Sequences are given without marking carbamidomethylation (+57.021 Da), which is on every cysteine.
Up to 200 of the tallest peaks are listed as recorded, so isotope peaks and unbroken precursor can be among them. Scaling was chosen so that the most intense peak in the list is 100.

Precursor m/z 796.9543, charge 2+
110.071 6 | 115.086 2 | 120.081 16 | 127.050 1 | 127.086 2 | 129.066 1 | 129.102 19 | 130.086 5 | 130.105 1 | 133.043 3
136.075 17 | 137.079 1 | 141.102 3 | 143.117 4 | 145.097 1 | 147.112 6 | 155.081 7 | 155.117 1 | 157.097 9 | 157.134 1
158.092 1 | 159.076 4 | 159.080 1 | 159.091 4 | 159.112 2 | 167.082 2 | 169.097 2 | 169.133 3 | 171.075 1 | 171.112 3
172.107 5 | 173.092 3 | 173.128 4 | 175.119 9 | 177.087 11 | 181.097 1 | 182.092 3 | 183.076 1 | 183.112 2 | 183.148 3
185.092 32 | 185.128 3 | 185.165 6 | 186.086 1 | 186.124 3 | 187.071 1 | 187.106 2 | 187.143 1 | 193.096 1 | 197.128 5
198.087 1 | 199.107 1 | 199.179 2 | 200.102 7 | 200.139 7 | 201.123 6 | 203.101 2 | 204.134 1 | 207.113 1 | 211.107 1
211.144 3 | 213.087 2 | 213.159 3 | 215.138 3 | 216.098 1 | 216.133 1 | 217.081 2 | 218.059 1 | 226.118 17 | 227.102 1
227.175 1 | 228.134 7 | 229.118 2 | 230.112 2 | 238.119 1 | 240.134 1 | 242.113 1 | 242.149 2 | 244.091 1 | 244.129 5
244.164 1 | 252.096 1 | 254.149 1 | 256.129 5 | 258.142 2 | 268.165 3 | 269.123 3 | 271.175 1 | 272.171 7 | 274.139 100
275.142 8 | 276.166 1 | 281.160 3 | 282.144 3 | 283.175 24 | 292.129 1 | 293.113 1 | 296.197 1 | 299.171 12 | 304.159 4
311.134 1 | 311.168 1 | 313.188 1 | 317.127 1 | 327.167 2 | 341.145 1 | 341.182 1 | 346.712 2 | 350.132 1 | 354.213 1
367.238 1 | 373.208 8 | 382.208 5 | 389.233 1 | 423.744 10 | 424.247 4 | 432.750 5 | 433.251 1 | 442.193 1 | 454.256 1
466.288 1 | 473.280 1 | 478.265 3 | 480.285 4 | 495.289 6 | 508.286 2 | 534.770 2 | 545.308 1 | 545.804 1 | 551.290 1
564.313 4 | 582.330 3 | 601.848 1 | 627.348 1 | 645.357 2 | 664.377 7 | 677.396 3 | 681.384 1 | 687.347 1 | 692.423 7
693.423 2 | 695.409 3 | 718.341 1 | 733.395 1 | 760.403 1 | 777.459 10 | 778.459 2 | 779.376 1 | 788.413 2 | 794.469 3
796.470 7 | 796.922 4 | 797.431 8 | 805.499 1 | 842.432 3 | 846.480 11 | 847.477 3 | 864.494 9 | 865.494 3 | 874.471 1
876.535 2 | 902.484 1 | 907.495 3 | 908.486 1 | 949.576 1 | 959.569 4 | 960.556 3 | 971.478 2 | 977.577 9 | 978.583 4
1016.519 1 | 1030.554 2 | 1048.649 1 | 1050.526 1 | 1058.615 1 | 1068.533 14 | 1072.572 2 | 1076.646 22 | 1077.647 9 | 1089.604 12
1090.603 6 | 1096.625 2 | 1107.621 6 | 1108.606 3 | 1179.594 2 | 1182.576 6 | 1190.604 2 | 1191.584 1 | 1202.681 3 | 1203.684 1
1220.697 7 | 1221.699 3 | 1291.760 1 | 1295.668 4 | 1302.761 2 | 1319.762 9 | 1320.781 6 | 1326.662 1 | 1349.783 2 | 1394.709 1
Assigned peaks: y2 177.087 | y3 274.139 | y4 373.208 | y14 1349.783 | b3 244.129 | b4 341.182 | b10 907.495 | b10^2 454.256 | b12 1107.621 | b13 1220.697 | b14 1319.762 | y2-H2O 159.076 | y3-H2O 256.129 | b2-H2O 127.050 | b3-H2O 226.118 | b6-H2O 508.286 | b12-H2O 1089.604 | b12-H2O^2 545.308 | b13-H2O 1202.681 | b13-H2O^2 601.848 | a3 216.133 | a4 313.188 | int. VPG 254.149 | int. PGN 269.123 | int. PGK 283.175 | int. PGNL 382.208 | int. PGNLL 495.289 | int. PGKPGN 551.290 | y3 iso1 275.142 | b12-H2O^2 iso1 545.804 | b12-H2O iso1 1090.603 | b13-H2O iso1 1203.684 | b13 iso1 1221.699
Sequences that fit: {"GSVPGKPGNLLSIVPSA": "90%"}
Formula: C71H121N19O22
Monoisotopic mass: 1591.8934 Da
Protein match: Large ribosomal subunit protein uL3c (rpl3, A0T0H8)
Protein positions: 191-207
Protein's organism: Phaeodactylum tricornutum
Neutral mass: 1591.894 Da
Probable second peptide in the scan: QAVINPENTFFSVK/2 at m/z 797.42, with y1 147.112 | b2 200.102 | b3 299.171 | y5 627.348 | y8 971.478 | y9 1068.533 | y10 1182.576 | y11 1295.668

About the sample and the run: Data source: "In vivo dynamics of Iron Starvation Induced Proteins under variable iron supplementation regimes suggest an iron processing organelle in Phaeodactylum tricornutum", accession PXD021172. The biological material was derived from Phaeodactylum tricornutum. Recorded for this sample: material: cells. Enzyme used for proteolysis: trypsin. Spectra from Q Exactive Plus.